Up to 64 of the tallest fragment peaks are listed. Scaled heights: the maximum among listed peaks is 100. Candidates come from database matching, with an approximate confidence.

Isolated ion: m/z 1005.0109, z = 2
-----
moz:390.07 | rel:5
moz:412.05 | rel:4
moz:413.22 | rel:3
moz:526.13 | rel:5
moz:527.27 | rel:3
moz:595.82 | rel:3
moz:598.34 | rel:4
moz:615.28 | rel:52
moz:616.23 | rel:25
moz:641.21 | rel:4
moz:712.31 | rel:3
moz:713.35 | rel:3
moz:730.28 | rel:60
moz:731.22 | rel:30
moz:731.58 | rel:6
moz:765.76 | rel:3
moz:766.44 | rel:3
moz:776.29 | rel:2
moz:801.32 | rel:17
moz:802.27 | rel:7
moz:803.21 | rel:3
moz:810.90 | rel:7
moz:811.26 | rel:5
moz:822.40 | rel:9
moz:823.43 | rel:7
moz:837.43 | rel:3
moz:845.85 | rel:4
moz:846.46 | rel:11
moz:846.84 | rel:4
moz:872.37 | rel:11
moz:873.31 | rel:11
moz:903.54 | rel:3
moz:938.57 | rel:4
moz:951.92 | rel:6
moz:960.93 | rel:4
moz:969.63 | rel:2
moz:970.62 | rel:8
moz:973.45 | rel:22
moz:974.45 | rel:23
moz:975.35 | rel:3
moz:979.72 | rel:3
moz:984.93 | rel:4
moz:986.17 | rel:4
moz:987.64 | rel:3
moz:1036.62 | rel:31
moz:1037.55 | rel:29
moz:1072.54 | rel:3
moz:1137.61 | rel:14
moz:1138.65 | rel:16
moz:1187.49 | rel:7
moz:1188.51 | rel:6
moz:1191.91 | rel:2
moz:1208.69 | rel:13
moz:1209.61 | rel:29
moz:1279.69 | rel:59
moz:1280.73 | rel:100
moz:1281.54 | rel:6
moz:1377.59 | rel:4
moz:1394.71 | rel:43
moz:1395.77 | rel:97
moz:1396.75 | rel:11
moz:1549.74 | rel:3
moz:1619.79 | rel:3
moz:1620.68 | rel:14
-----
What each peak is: 730.28 = y9; 1279.69 = b9; 615.28 = y8; 1394.71 = b10; 1036.62 = b6; 731.22 = y9 M+1; 616.23 = y8 M+1; 973.45 = y12; 801.32 = y10; 1137.61 = b7; 1208.69 = b8; 872.37 = y11; 822.40 = b4; 802.27 = y10 M+1; 1187.49 = y14; 1188.51 = y14 M+1; 390.07 = y5; 1619.79 = b13; 1072.54 = y13; 712.31 = y9-H2O
ID: (tmtpro)-YQLLDVTAADPGAAGGDA [90%]
Molecular formula: C81[13C]7H138N20[15N]2O31
Calculated monoisotopic mass: 2008.0074 Da
Share of listed intensity explained: 47%
Bond coverage: 8 of 17
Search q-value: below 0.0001
Protein match: Pyruvate dehydrogenase E1 component (KY5_2447, A0A291Q7I9)
Residues: 893-910
Organism: Streptomyces formicae
Order not fixed by the main ion series: Y1-L4, P11-A13, A14-A18

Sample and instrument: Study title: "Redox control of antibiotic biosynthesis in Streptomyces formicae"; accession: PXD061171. Taxon: Streptomyces formicae. The sample: material: whole-cell biomass; medium: SFM agar; time: 5 days growth. Peptides were generated by digestion with trypsin. Instrument: Orbitrap Eclipse (fragmentation by CID). Fragment masses are of low resolution, good to about 0.5 m/z.